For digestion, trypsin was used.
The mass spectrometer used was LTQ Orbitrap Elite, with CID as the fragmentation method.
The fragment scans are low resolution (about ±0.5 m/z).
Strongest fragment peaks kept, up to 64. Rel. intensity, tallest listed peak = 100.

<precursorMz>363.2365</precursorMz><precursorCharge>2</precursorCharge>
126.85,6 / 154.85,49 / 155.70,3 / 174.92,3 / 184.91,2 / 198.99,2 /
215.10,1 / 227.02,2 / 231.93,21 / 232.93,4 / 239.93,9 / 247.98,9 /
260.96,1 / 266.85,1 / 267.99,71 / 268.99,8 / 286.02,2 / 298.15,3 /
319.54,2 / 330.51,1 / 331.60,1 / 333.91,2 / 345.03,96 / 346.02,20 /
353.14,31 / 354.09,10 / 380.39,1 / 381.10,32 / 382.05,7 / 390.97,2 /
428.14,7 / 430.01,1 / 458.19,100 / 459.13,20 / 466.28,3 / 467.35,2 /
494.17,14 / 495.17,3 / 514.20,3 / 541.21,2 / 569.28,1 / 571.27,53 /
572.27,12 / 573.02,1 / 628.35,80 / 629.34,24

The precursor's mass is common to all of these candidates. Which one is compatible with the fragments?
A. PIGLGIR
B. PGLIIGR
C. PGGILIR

B, PGLIIGR.

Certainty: almost certain
Peak identities: 126.85 = a_2, 154.85 = b_2, 174.92 = y_1, 231.93 = y_2, 239.93 = a_3, 267.99 = b_3, 345.03 = y_3, 381.10 = b_4, 382.05 = b_4 M+1, 458.19 = y_4, 459.13 = y_4 M+1, 466.28 = a_5, 494.17 = b_5, 495.17 = b_5 M+1, 571.27 = y_5, 572.27 = y_5 M+1, 628.35 = y_6, 629.34 = y_6 M+1